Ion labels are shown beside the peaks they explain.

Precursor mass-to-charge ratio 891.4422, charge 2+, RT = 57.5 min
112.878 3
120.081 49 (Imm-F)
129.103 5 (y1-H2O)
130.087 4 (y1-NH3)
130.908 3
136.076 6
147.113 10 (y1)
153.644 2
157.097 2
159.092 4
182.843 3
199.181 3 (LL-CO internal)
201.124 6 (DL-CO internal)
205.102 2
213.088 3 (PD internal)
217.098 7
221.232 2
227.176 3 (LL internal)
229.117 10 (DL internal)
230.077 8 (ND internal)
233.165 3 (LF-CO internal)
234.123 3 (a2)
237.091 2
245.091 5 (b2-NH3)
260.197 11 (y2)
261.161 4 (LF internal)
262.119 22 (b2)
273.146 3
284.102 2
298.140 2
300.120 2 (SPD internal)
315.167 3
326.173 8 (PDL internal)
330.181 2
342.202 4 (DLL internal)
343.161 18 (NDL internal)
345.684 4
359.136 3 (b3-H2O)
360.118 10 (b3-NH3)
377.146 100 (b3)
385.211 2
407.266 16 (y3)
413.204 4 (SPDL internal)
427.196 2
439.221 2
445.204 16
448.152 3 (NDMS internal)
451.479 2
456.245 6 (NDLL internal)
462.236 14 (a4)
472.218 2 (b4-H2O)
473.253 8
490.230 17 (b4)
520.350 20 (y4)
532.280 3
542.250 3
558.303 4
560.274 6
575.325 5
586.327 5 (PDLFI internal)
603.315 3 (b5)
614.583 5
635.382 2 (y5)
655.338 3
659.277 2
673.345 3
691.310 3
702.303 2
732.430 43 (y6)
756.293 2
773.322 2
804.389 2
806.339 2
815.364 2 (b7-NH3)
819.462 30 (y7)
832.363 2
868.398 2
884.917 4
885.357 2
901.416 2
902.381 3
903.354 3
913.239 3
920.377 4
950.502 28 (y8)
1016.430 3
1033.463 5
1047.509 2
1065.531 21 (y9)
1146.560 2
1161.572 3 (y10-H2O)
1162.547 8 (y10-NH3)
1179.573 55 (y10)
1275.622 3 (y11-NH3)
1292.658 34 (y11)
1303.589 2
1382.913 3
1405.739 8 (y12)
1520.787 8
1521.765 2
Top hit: FNDLLNDMSPDLFIK
Match confidence: confident
Could also be: none found
Mods: none; Formula: C81H124N18O25S; Mass error: -0.4 ppm; Share of listed intensity explained: 77%; From protein: Histone demethylase JHD2 (JHD2, P47156); Position in protein: 458-472

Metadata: The sample material stems from Saccharomyces cerevisiae. Experimental condition: material: affinity-purified protein complexes from cell lysate; medium: YPD rich medium; time: grown to OD600 1.0; extract: anti-FLAG or IgG bead affinity purification, on-bead trypsin digest. Enzyme: trypsin. The mass spectrometer used was Q Exactive HF, with HCD as the fragmentation method.